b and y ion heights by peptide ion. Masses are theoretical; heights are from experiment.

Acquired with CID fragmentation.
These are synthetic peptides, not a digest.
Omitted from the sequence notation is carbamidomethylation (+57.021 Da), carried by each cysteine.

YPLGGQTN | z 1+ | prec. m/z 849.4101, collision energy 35
261.123 2 b2
362.167 5 y3
374.207 18 b3
419.188 4 y4
431.229 13 b4
476.210 22 y5
488.250 19 b5
589.294 29 y6
616.309 100 b6
686.347 65 y7
717.357 68 b7

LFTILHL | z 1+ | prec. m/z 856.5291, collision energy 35
269.161 22 y2
362.207 3 b3
382.245 17 y3
475.292 9 b4
495.329 6 y4
588.376 8 b5
596.377 11 y5
725.434 100 b6
743.445 13 y6

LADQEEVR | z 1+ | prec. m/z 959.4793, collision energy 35
274.187 5 y2
403.230 9 y3
532.273 2 y4
557.257 2 b5
660.331 100 y5
686.299 3 b6
775.358 12 y6
785.368 4 b7
846.395 2 y7

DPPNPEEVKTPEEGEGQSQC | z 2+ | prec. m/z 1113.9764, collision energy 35
394.139 4 y3
424.183 8 b4
522.198 2 y4
579.219 7 y5
650.278 5 b6
667.317 1 b12(2+)
708.262 2 y6
765.283 18 y7
779.321 16 b7
878.389 48 b8
894.326 15 y8
902.389 30 y16(2+)
917.411 4 b17(2+)
959.410 2 y17(2+)
960.927 4 b18(2+)
1006.484 17 b9
1007.937 46 y18(2+)
1023.368 2 y9
1024.956 48 b19(2+)
1056.463 100 y19(2+)
1120.421 10 y10
1204.584 3 b11
1221.469 28 y11
1333.627 10 b12
1349.564 33 y12
1448.632 16 y13
1462.670 14 b13
1519.691 2 b14
1577.675 7 y14
1648.734 9 b15
1705.755 2 b16
1706.717 3 y15
1803.770 15 y16
1833.814 6 b17
1917.813 2 y17
1920.846 2 b18

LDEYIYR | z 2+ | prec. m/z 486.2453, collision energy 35
175.119 5 y1
229.118 43 b2
338.182 37 y2
358.161 20 b3
372.190 2 y5(2+)
451.266 47 y3
521.224 16 b4
614.330 49 y4
634.308 11 b5
743.372 100 y5
797.372 4 b6
858.399 22 y6

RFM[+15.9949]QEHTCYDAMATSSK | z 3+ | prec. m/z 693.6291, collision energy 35
226.110 5 b3(2+)
234.145 15 y2
304.177 10 b2
321.177 20 y3
422.225 35 y4
423.190 75 b6(2+)
451.212 30 b3
473.714 50 b7(2+)
487.218 10 y9(2+)
493.262 30 y5
553.729 40 b8(2+)
567.234 15 y10(2+)
579.271 30 b4
617.758 40 y11(2+)
624.302 35 y6
635.261 55 b9(2+)
686.287 25 y12(2+)
708.313 50 b5
728.293 80 b11(2+)
793.813 50 b12(2+)
810.366 80 y8
814.838 20 y14(2+)
829.331 85 b13(2+)
845.372 95 b6
879.855 30 b14(2+)
888.355 15 y15(2+)
923.371 10 b15(2+)
946.420 15 b7
961.890 5 y16(2+)
966.887 25 b16(2+)
973.430 100 y9
1133.460 70 y10
1234.508 50 y11

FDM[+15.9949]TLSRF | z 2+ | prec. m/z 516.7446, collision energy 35
166.086 18 y1
263.103 23 b2
322.187 23 y2
385.697 27 y6(2+)
409.219 100 y3
410.138 43 b3
434.205 98 b7(2+)
443.210 23 y7(2+)
522.303 32 y4
623.351 70 y5
624.270 41 b5
711.302 5 b6
770.387 48 y6
867.403 25 b7
885.413 14 y7

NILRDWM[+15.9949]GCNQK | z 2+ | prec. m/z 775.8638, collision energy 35
497.319 22 b4
606.266 44 y5
612.346 100 b5
662.300 33 y10(2+)
702.811 22 b11(2+)
753.302 22 y6
798.426 22 b6
939.381 56 y7
945.461 56 b7
1002.483 11 b8
1054.408 11 y8
1162.513 22 b9
1276.556 11 b10
1404.615 11 b11

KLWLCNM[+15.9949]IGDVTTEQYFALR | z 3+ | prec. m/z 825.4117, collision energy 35
288.203 4 y2
351.194 2 b5(2+)
359.240 11 y3
399.219 2 y6(2+)
408.215 4 b6(2+)
428.266 5 b3
481.733 2 b7(2+)
506.309 18 y4
514.264 5 y8(2+)
538.275 12 b8(2+)
541.350 4 b4
564.788 9 y9(2+)
566.786 4 b9(2+)
614.322 5 y10(2+)
624.299 12 b10(2+)
669.372 21 y5
671.836 9 y11(2+)
673.833 18 b11(2+)
700.346 9 y12(2+)
701.380 11 b5
724.357 21 b12(2+)
756.888 9 y13(2+)
774.881 11 b13(2+)
797.430 100 y6
815.423 54 b6
830.406 2 y14(2+)
839.402 4 b14(2+)
887.427 4 y15(2+)
903.432 14 b15(2+)
926.473 20 y7
962.459 5 b7
967.443 5 y16(2+)
984.963 12 b16(2+)
1023.985 5 y17(2+)
1027.521 25 y8
1058.498 23 b17(2+)
1075.543 4 b8
1094.016 21 b18(2+)
1117.024 20 y18(2+)
1128.568 27 y9
1132.564 5 b9
1150.558 21 b19(2+)
1227.637 4 y10
1247.591 7 b10
1342.664 2 y11
1346.660 5 b11
1447.707 5 b12